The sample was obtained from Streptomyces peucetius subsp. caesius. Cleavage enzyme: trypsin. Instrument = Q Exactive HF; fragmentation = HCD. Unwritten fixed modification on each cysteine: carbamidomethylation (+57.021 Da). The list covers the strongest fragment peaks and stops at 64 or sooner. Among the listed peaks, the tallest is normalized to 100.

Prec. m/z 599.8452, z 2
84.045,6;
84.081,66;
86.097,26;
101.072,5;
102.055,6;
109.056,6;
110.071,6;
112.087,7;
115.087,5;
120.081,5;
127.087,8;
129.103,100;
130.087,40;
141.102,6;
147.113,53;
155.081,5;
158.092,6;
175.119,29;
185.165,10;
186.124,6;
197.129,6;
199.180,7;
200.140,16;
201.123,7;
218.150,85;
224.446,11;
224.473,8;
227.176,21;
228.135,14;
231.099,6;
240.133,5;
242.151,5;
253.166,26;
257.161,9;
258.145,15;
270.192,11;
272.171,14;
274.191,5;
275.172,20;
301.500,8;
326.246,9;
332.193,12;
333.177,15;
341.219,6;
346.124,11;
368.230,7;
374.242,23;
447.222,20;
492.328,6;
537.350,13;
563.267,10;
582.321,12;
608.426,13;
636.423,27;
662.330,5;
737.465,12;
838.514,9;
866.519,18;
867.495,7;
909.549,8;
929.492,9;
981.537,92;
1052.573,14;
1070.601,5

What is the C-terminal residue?
Lysine, K.

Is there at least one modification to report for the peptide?
No modification to report.

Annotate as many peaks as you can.
147.113 is y1, 218.150 is y2, 333.177 is y3, 563.267 is y5, 662.330 is y6, 929.492 is y9, 270.192 is b2, 537.350 is b5, 636.423 is b6, 737.465 is b7, 981.537 is b9, 1052.573 is b10, 129.103 is y1-H2O, 130.087 is y1-NH3, 200.140 is y2-H2O, 201.123 is y2-NH3, 253.166 is b2-NH3, 608.426 is a6, 127.087 is GP-CO internal, 155.081 is GP internal, 231.099 is TE internal, 346.124 is TED internal, 84.045 is immonium E-H2O, 84.081 is immonium K-NH3, 86.097 is immonium L/I, 102.055 is immonium E, 112.087 is immonium R-NH3

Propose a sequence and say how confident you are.
1. LRGPIVTEDAK (prob. 0.99)